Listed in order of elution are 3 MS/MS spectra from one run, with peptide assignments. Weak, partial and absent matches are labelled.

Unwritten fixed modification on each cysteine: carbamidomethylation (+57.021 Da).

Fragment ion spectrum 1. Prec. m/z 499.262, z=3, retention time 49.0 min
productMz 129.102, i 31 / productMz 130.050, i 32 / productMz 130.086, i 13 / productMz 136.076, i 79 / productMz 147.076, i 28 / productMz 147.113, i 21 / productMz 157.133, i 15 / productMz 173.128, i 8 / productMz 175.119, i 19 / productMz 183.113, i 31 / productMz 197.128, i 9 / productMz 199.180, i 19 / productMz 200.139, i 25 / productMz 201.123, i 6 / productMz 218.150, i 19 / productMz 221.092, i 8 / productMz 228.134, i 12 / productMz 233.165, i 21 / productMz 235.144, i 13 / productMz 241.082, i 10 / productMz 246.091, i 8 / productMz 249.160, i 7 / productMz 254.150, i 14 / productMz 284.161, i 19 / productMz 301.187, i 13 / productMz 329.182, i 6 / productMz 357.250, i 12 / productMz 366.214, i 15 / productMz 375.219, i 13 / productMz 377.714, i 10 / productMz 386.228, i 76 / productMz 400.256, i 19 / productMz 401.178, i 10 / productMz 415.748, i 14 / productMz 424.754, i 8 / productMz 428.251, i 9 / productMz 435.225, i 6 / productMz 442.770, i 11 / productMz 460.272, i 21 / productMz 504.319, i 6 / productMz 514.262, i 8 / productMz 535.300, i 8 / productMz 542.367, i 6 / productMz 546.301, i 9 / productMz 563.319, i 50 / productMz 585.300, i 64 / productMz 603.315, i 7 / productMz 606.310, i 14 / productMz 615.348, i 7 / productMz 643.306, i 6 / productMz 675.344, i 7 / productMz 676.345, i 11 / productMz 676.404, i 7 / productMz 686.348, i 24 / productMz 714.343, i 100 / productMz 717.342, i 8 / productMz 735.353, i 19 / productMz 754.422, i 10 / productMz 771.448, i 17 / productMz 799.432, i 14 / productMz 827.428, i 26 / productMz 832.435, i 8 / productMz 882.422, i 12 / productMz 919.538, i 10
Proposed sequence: KPTAHITVAVSDEQ (90%)
Calculated monoisotopic mass: 1494.7678 Da
Source protein: Large ribosomal subunit protein uL22 (rplV, Q8RIG0)
Identified fragments:
productMz 129.102, i 31, assignment unknown / productMz 130.050, i 32, assignment y1-NH3 / productMz 130.086, i 13, assignment unknown / productMz 136.076, i 79, assignment unknown / productMz 147.076, i 28, assignment y1 / productMz 147.113, i 21, assignment unknown / productMz 157.133, i 15, assignment unknown / productMz 173.128, i 8, assignment unknown / productMz 175.119, i 19, assignment unknown / productMz 183.113, i 31, assignment unknown / productMz 197.128, i 9, assignment unknown / productMz 199.180, i 19, assignment unknown / productMz 200.139, i 25, assignment unknown / productMz 201.123, i 6, assignment unknown / productMz 218.150, i 19, assignment unknown / productMz 221.092, i 8, assignment unknown / productMz 228.134, i 12, assignment unknown / productMz 233.165, i 21, assignment unknown / productMz 235.144, i 13, assignment unknown / productMz 241.082, i 10, assignment unknown / productMz 246.091, i 8, assignment unknown / productMz 249.160, i 7, assignment unknown / productMz 254.150, i 14, assignment unknown / productMz 284.161, i 19, assignment unknown / productMz 301.187, i 13, assignment unknown / productMz 329.182, i 6, assignment unknown / productMz 357.250, i 12, assignment unknown / productMz 366.214, i 15, assignment b7-H2O^2+ / productMz 375.219, i 13, assignment b7^2+ / productMz 377.714, i 10, assignment unknown / productMz 386.228, i 76, assignment unknown / productMz 400.256, i 19, assignment unknown / productMz 401.178, i 10, assignment unknown / productMz 415.748, i 14, assignment b8-H2O^2+ / productMz 424.754, i 8, assignment b8^2+ / productMz 428.251, i 9, assignment unknown / productMz 435.225, i 6, assignment unknown / productMz 442.770, i 11, assignment unknown / productMz 460.272, i 21, assignment b9^2+ / productMz 504.319, i 6, assignment unknown / productMz 514.262, i 8, assignment unknown / productMz 535.300, i 8, assignment b5 / productMz 542.367, i 6, assignment unknown / productMz 546.301, i 9, assignment unknown / productMz 563.319, i 50, assignment unknown / productMz 585.300, i 64, assignment y11^2+ / productMz 603.315, i 7, assignment unknown / productMz 606.310, i 14, assignment unknown / productMz 615.348, i 7, assignment unknown / productMz 643.306, i 6, assignment unknown / productMz 675.344, i 7, assignment unknown / productMz 676.345, i 11, assignment unknown / productMz 676.404, i 7, assignment unknown / productMz 686.348, i 24, assignment unknown / productMz 714.343, i 100, assignment unknown / productMz 717.342, i 8, assignment unknown / productMz 735.353, i 19, assignment unknown / productMz 754.422, i 10, assignment unknown / productMz 771.448, i 17, assignment unknown / productMz 799.432, i 14, assignment unknown / productMz 827.428, i 26, assignment unknown / productMz 832.435, i 8, assignment unknown / productMz 882.422, i 12, assignment unknown / productMz 919.538, i 10, assignment b9

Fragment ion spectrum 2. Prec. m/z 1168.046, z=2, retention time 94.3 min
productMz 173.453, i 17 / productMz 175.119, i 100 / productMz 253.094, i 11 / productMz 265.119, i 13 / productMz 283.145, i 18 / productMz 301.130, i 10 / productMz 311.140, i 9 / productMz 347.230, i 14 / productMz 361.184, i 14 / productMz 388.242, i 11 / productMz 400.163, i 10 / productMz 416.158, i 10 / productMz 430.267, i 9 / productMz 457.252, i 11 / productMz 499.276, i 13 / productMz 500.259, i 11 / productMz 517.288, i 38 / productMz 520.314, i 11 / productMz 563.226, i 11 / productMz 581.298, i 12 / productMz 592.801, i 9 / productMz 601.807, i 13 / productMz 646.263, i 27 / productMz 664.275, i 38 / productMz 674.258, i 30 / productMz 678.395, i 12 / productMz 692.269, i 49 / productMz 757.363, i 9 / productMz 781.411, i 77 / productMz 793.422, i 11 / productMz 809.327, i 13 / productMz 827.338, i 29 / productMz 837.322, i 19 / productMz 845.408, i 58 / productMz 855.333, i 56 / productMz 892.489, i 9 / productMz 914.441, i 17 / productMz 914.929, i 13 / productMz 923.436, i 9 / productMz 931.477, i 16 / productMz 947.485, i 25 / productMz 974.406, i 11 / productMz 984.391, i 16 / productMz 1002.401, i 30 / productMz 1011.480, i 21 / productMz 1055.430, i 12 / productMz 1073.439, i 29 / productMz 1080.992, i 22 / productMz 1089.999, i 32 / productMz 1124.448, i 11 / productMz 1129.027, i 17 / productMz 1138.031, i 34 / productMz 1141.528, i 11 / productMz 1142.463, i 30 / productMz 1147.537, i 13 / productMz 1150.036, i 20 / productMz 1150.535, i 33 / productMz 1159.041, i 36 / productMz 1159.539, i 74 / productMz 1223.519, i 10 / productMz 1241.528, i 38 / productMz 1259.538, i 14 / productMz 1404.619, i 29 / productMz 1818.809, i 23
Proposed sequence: LFNDEVNWDRDWLDEGRR (90%)
Calculated monoisotopic mass: 2334.0778 Da
Source protein: Metallo-beta-lactamase domain protein (HMPREF0397_1186, D5RDA1)
Identified fragments:
productMz 173.453, i 17, assignment unknown / productMz 175.119, i 100, assignment y1 / productMz 253.094, i 11, assignment unknown / productMz 265.119, i 13, assignment unknown / productMz 283.145, i 18, assignment unknown / productMz 301.130, i 10, assignment unknown / productMz 311.140, i 9, assignment unknown / productMz 347.230, i 14, assignment unknown / productMz 361.184, i 14, assignment unknown / productMz 388.242, i 11, assignment y3 / productMz 400.163, i 10, assignment unknown / productMz 416.158, i 10, assignment internal-NWD / productMz 430.267, i 9, assignment unknown / productMz 457.252, i 11, assignment unknown / productMz 499.276, i 13, assignment y4-H2O / productMz 500.259, i 11, assignment y4-NH3 / productMz 517.288, i 38, assignment y4 / productMz 520.314, i 11, assignment unknown / productMz 563.226, i 11, assignment unknown / productMz 581.298, i 12, assignment unknown / productMz 592.801, i 9, assignment y9-H2O^2+ / productMz 601.807, i 13, assignment y9^2+ / productMz 646.263, i 27, assignment unknown / productMz 664.275, i 38, assignment unknown / productMz 674.258, i 30, assignment unknown / productMz 678.395, i 12, assignment unknown / productMz 692.269, i 49, assignment unknown / productMz 757.363, i 9, assignment unknown / productMz 781.411, i 77, assignment unknown / productMz 793.422, i 11, assignment unknown / productMz 809.327, i 13, assignment unknown / productMz 827.338, i 29, assignment unknown / productMz 837.322, i 19, assignment unknown / productMz 845.408, i 58, assignment unknown / productMz 855.333, i 56, assignment unknown / productMz 892.489, i 9, assignment unknown / productMz 914.441, i 17, assignment y7-NH3 / productMz 914.929, i 13, assignment y14-NH3^2+ / productMz 923.436, i 9, assignment y14^2+ / productMz 931.477, i 16, assignment y7 / productMz 947.485, i 25, assignment unknown / productMz 974.406, i 11, assignment unknown / productMz 984.391, i 16, assignment unknown / productMz 1002.401, i 30, assignment unknown / productMz 1011.480, i 21, assignment unknown / productMz 1055.430, i 12, assignment unknown / productMz 1073.439, i 29, assignment unknown / productMz 1080.992, i 22, assignment b17^2+ / productMz 1089.999, i 32, assignment unknown / productMz 1124.448, i 11, assignment unknown / productMz 1129.027, i 17, assignment unknown / productMz 1138.031, i 34, assignment unknown / productMz 1141.528, i 11, assignment unknown / productMz 1142.463, i 30, assignment unknown / productMz 1147.537, i 13, assignment unknown / productMz 1150.036, i 20, assignment unknown / productMz 1150.535, i 33, assignment unknown / productMz 1159.041, i 36, assignment parent-H2O^2+ / productMz 1159.539, i 74, assignment parent-NH3^2+ / productMz 1223.519, i 10, assignment unknown / productMz 1241.528, i 38, assignment unknown / productMz 1259.538, i 14, assignment unknown / productMz 1404.619, i 29, assignment b11 / productMz 1818.809, i 23, assignment b14

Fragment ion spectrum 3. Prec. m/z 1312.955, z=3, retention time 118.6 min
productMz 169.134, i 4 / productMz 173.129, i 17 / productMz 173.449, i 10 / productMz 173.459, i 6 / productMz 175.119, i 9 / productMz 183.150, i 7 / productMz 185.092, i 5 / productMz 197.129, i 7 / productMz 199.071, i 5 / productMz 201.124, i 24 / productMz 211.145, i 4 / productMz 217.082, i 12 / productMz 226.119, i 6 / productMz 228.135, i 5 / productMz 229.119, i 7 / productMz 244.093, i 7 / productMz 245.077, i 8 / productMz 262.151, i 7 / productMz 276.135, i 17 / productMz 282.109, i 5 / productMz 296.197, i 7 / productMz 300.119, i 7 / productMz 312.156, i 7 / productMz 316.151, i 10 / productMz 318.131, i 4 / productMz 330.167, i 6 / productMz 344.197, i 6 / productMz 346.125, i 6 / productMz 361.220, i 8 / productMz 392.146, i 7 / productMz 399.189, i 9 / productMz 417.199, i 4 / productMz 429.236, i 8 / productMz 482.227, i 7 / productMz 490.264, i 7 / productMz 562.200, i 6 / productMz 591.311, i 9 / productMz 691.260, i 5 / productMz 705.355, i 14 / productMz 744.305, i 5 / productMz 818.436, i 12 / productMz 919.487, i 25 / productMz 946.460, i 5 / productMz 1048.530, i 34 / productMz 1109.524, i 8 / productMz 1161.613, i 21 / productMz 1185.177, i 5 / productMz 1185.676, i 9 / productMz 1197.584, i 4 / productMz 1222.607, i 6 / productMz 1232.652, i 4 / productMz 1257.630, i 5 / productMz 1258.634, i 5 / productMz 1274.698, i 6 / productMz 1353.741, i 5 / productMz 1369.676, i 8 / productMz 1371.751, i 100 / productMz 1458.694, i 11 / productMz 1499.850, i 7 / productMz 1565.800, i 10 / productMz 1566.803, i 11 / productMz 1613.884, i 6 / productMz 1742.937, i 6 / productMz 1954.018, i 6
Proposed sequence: LSIDTTDEFYENENNFFDENKPIIETLNTEVSR (60%) / LSIDTTDEFYENENNFFNENKPIIETLNTEVSR as its M+1 isotope (40%)
More than one peptide fits the precursor and some of the fragments.
Identified fragments, taking the likeliest candidate:
productMz 169.134, i 4, assignment unknown / productMz 173.129, i 17, assignment a2 / productMz 173.449, i 10, assignment unknown / productMz 173.459, i 6, assignment unknown / productMz 175.119, i 9, assignment y1 / productMz 183.150, i 7, assignment internal-PI-CO / productMz 185.092, i 5, assignment unknown / productMz 197.129, i 7, assignment unknown / productMz 199.071, i 5, assignment internal-DT-H2O / productMz 201.124, i 24, assignment b2 / productMz 211.145, i 4, assignment internal-PI / productMz 217.082, i 12, assignment internal-DT / productMz 226.119, i 6, assignment unknown / productMz 228.135, i 5, assignment internal-LN / productMz 229.119, i 7, assignment internal-ID / productMz 244.093, i 7, assignment internal-EN / productMz 245.077, i 8, assignment internal-DE / productMz 262.151, i 7, assignment y2 / productMz 276.135, i 17, assignment unknown / productMz 282.109, i 5, assignment unknown / productMz 296.197, i 7, assignment b3-H2O / productMz 300.119, i 7, assignment internal-DTT-H2O / productMz 312.156, i 7, assignment internal-IDT-H2O / productMz 316.151, i 10, assignment internal-SID / productMz 318.131, i 4, assignment internal-DTT / productMz 330.167, i 6, assignment internal-IDT / productMz 344.197, i 6, assignment y3-NH3 / productMz 346.125, i 6, assignment internal-TDE / productMz 361.220, i 8, assignment y3 / productMz 392.146, i 7, assignment internal-DEF / productMz 399.189, i 9, assignment unknown / productMz 417.199, i 4, assignment internal-SIDT / productMz 429.236, i 8, assignment b4 / productMz 482.227, i 7, assignment unknown / productMz 490.264, i 7, assignment y4 / productMz 562.200, i 6, assignment unknown / productMz 591.311, i 9, assignment y5 / productMz 691.260, i 5, assignment unknown / productMz 705.355, i 14, assignment y6 / productMz 744.305, i 5, assignment unknown / productMz 818.436, i 12, assignment y7 / productMz 919.487, i 25, assignment y8 / productMz 946.460, i 5, assignment unknown / productMz 1048.530, i 34, assignment y9 / productMz 1109.524, i 8, assignment unknown / productMz 1161.613, i 21, assignment y10 / productMz 1185.177, i 5, assignment unknown / productMz 1185.676, i 9, assignment unknown / productMz 1197.584, i 4, assignment unknown / productMz 1222.607, i 6, assignment unknown / productMz 1232.652, i 4, assignment unknown / productMz 1257.630, i 5, assignment unknown / productMz 1258.634, i 5, assignment unknown / productMz 1274.698, i 6, assignment y11 / productMz 1353.741, i 5, assignment y12-H2O / productMz 1369.676, i 8, assignment unknown / productMz 1371.751, i 100, assignment y12 / productMz 1458.694, i 11, assignment unknown / productMz 1499.850, i 7, assignment y13 / productMz 1565.800, i 10, assignment unknown / productMz 1566.803, i 11, assignment unknown / productMz 1613.884, i 6, assignment y14 / productMz 1742.937, i 6, assignment y15 / productMz 1954.018, i 6, assignment unknown

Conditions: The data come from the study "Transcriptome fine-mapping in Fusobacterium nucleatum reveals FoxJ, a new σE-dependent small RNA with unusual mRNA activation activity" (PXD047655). Sample source (organism): Fusobacterium nucleatum subsp. nucleatum ATCC 23726. Experimental condition: strain: ATCC 23726; material: cells; genome: NZ_CP028109.1. Proteolysis was carried out with trypsin. Run on Orbitrap Fusion, fragmented with HCD.